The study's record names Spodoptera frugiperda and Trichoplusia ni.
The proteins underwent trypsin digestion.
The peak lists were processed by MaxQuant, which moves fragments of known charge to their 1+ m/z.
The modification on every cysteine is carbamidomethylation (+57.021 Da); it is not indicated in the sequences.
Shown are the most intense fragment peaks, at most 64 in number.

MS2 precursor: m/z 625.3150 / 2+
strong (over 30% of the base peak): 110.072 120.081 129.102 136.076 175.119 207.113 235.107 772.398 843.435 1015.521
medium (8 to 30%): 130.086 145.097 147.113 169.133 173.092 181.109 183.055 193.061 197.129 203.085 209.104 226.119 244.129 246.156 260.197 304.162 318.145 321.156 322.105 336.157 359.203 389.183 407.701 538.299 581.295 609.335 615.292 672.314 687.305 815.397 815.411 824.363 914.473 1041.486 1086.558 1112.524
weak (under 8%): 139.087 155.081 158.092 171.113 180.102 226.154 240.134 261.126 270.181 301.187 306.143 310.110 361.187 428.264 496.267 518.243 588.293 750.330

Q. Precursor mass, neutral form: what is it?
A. The expression (m/z − 1.00728) × 2 evaluates to 1248.615 Da.

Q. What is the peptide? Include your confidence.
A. YATAAYATVYR (confidence 99%)

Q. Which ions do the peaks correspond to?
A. 136.076 -> imm(Y), 145.097 -> internal AT-CO, 155.081 -> internal AT-H2O, 158.092 -> y1-NH3, 173.092 -> internal AT, 175.119 -> y1, 207.113 -> a2, 226.119 -> internal ATA-H2O, 235.107 -> b2, 244.129 -> internal ATA, 306.143 -> internal AAY, 318.145 -> b3-H2O, 321.156 -> y2-NH3, 336.157 -> b3, 389.183 -> b4-H2O, 538.299 -> y4, 609.335 -> y5, 772.398 -> y6, 843.435 -> y7, 914.473 -> y8, 1015.521 -> y9, 1086.558 -> y10

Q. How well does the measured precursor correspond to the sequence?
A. By calculation the m/z is 625.3142, which means an error of +1.2 ppm.

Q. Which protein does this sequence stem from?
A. Histone acetyltransferase type B catalytic subunit (LOC118277976, A0A9R0EYU4, Spodoptera frugiperda), residues 201 to 211; it is shared, with other genes numbering 2.